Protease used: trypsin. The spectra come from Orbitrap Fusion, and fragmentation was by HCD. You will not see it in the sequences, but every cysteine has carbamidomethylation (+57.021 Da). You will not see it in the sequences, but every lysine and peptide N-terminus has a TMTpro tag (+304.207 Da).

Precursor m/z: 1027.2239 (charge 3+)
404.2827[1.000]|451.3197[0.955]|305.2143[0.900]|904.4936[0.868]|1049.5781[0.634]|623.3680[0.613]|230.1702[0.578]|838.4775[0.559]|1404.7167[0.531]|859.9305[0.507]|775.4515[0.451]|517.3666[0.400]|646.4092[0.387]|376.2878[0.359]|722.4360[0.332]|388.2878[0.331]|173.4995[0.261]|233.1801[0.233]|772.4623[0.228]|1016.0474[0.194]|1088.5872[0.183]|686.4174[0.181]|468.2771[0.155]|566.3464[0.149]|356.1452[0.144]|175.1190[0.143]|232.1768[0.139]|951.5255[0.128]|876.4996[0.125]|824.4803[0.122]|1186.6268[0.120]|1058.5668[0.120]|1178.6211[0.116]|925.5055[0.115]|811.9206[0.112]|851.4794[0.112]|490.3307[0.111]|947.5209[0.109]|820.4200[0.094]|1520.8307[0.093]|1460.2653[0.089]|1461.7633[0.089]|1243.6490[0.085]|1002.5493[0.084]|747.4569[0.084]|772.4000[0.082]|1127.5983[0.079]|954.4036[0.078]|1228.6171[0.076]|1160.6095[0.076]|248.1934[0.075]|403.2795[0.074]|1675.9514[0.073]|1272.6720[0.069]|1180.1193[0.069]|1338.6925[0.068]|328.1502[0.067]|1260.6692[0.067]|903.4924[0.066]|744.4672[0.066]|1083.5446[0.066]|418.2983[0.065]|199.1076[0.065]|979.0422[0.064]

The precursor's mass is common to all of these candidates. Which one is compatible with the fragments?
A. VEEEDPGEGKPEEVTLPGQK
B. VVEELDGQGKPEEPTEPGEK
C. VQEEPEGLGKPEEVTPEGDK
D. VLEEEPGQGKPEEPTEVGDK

Answer: D
b and y ions matched: 3 for A, 4 for B, 15 for C and 23 for D.

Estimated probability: 99%
Interpreted peaks: 199.1076 = internal PT, 305.2143 = whole tag, 328.1502 = internal EPT, 356.1452 = internal EEP, 376.2878 = a1, 404.2827 = b1, 451.3197 = y1, 490.3307 = internal GK, 517.3666 = b2, 566.3464 = y2, 623.3680 = y3, 646.4092 = b3, 722.4360 = y4, 747.4569 = a4, 772.4623 = internal PGQGK, 775.4515 = b4, 838.4775 = b10²⁺, 851.4794 = y5, 876.4996 = a5, 904.4936 = b5, 947.5209 = y12²⁺, 951.5255 = b12²⁺, 1002.5493 = y13-H2O²⁺, 1016.0474 = b13²⁺, 1049.5781 = y7, 1058.5668 = b7, 1088.5872 = y15²⁺, 1160.6095 = y8-H2O, 1178.6211 = y8, 1186.6268 = b8, 1243.6490 = b9, 1338.6925 = y19²⁺, 1404.7167 = y10, 1675.9514 = b10